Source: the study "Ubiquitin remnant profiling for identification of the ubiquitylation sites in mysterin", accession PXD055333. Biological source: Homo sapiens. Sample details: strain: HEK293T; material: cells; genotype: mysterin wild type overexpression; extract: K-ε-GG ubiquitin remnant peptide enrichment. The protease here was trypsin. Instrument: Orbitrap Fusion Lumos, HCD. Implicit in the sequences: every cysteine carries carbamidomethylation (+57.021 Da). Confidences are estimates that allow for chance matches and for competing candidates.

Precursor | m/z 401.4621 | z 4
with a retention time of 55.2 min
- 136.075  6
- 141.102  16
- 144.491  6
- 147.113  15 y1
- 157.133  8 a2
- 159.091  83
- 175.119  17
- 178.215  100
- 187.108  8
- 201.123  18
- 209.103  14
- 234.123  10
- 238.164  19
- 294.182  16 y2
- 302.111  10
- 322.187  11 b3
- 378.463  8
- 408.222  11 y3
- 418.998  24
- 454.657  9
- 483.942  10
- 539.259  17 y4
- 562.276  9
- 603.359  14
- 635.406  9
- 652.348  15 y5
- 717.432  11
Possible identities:
1. LAHLNK[+114.0429]CLMNFK, 0.99
Mods: a diglycine remnant of ubiquitin on K6
Explained intensity: 19%
Observed mass: 1601.819 Da